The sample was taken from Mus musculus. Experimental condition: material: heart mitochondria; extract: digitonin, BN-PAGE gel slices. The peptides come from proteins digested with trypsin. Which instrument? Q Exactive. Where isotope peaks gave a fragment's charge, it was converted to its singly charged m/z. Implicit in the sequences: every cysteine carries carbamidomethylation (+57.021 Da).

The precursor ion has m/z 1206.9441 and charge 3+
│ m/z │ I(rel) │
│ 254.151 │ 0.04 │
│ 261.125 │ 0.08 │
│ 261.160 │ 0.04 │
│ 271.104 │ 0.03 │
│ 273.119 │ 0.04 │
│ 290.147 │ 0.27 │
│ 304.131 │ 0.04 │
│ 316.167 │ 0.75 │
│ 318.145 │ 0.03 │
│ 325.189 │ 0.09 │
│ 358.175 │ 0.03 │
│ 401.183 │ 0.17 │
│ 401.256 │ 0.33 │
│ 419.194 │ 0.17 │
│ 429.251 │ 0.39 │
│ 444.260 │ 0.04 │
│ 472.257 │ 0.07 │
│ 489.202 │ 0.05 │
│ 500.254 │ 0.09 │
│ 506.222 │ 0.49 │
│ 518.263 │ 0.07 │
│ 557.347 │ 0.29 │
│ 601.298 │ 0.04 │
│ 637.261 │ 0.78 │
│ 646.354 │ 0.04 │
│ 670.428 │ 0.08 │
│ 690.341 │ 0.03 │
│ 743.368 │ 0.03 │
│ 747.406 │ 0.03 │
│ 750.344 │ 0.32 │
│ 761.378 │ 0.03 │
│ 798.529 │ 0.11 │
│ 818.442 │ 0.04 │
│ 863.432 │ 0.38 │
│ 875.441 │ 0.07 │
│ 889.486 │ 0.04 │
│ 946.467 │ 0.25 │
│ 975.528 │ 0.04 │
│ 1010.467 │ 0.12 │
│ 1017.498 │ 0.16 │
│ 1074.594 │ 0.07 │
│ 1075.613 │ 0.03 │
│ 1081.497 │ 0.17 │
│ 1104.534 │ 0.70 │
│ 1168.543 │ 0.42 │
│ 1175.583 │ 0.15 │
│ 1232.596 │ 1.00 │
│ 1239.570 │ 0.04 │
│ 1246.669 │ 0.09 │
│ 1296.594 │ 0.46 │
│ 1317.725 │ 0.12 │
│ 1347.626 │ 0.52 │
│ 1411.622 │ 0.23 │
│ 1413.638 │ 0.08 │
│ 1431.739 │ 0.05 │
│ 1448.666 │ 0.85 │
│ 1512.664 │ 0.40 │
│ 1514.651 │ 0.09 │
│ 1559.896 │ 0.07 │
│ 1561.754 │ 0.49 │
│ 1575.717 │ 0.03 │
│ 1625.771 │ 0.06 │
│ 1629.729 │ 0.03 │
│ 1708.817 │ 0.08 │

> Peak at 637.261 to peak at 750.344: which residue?
Peak-to-peak difference 113.083; matches leucine or isoleucine (L/I), residue mass 113.084.

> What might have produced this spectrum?
LKPAFIKPYGTVTAANSSFLTDGASAM(+15.99)LIMSEDR
Assignment confidence: 0.99
Other contenders: none close

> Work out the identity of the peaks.
261.13 [internal PY], 261.16 [internal FI], 273.12 [y2-NH3], 290.15 [y2], 316.17 [internal PAF], 318.15 [internal PYG], 358.18 [internal TAAN], 401.18 [y3-H2O], 419.19 [y3], 429.25 [internal PAFI], 444.26 [internal KPAF], 489.20 [y4-NH3], 506.22 [y4], 518.26 [internal PYGTV], 557.35 [b5], 637.26 [y5], 670.43 [b6], 750.34 [y6], 798.53 [b7], 863.43 [y7], 946.47 [y8-CH4SO], 1010.47 [y8], 1081.50 [y9], 1104.53 [y10-CH4SO], 1168.54 [y10], 1232.60 [y12-CH4SO], 1239.57 [y11], 1296.59 [y12], 1347.63 [y13-CH4SO], 1411.62 [y13], 1448.67 [y14-CH4SO], 1512.66 [y14], 1561.75 [y15-CH4SO], 1625.77 [y15], 1708.82 [y16-CH4SO]

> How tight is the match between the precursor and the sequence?
The error is -0.1 ppm, given a calculated m/z of 1206.9443.